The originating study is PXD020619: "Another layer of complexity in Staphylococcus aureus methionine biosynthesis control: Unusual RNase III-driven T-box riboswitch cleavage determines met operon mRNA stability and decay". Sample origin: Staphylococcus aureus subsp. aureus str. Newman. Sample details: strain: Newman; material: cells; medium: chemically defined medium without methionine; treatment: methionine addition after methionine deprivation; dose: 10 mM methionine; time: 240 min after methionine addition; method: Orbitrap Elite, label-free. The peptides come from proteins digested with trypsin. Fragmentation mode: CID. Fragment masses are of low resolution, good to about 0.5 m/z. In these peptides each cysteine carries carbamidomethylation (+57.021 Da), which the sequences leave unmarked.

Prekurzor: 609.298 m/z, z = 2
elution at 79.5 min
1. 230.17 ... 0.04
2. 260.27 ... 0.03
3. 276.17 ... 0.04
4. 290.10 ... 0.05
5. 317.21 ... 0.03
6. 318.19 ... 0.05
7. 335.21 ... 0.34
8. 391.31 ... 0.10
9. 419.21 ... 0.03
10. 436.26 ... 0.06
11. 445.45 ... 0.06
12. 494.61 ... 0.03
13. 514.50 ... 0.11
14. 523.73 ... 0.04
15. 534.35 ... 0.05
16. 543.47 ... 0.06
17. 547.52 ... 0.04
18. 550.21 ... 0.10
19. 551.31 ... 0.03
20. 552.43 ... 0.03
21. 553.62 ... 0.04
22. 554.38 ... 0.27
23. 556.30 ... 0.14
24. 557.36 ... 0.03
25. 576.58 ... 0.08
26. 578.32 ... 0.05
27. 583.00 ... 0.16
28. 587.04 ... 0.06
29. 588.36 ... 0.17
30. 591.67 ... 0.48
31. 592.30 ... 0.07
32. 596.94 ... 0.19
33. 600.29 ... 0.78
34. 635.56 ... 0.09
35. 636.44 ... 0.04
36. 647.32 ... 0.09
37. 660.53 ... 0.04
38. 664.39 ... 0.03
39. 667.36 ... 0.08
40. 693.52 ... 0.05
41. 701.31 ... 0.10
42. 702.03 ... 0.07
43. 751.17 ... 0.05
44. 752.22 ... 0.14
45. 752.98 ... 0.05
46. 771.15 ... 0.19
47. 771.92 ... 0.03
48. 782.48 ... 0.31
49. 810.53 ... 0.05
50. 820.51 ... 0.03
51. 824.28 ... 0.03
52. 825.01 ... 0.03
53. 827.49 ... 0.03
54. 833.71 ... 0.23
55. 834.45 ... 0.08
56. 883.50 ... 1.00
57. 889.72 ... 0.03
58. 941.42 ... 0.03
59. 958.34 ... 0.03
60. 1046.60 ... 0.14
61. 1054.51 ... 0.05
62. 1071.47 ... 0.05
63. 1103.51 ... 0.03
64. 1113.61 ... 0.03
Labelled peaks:
- y2 +LK, 260.27
- y3 +M, 391.31
- y4 +Y, 554.38
- y5 +I, 667.36
- y6 +D, 782.48
- y7 +T, 883.50
- y8 +Y, 1046.60
- y9 +G, 1103.51
- y9++, 552.43
- b3 +NGY, 335.21
- b4 +T, 436.26
- b5 +D, 551.31
- b6 +I, 664.39
- b7 +Y, 827.49
- b9 +ML, 1071.47
- b3-H2O, 317.21
- b3-NH3, 318.19
- b4-NH3, 419.21
- b6-NH3, 647.32
- b8-NH3, 941.42
- b9-NH3, 1054.51
- p-H2O++, 600.29
Ranking:
* NGYTDIYMLK (0.99)
Bonds covered: 9 of 9; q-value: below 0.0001; Precursor neutral mass: 1216.581 Da; Order not shown by the fragments: none